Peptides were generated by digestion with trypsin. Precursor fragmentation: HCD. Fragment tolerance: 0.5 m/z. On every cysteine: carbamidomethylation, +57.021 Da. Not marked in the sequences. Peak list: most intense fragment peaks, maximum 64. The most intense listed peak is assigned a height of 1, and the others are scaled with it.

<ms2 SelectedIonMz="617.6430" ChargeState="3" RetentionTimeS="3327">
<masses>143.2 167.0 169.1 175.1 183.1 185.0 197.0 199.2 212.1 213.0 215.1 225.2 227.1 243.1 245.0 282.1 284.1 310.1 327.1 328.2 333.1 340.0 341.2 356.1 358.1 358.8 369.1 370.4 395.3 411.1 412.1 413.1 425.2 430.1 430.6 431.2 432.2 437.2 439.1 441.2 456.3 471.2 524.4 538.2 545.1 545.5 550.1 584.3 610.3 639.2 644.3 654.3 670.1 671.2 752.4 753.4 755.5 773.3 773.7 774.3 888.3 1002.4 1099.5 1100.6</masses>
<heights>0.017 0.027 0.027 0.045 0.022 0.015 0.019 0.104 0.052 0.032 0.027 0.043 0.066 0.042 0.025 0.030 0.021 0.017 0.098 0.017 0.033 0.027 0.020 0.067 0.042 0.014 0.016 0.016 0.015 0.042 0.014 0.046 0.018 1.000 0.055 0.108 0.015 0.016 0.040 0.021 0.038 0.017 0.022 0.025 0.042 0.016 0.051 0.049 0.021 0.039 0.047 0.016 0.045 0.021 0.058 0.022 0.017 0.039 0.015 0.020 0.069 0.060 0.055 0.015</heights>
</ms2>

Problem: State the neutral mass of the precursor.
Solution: It comes to 1849.907 Da, via (m/z − 1.00728) × 3.

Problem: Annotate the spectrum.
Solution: 175.1 = y(1); 333.1 = y(3); 167.0 = y(3)^2; 430.1 = y(4); 644.3 = y(6); 773.3 = y(7); 888.3 = y(8); 1002.4 = y(9); 1099.5 = y(10); 550.1 = y(10)^2; 227.1 = b(2); 356.1 = b(3); 584.3 = b(5); 752.4 = b(7); 199.2 = a(2); 441.2 = a(4); 753.4 = b(7) M+1; 1100.6 = y(10) M+1

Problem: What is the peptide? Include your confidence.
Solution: LLELDPAPNDEVDPGTR (99%)

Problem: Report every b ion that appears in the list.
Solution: b2, b3, b5 and b7.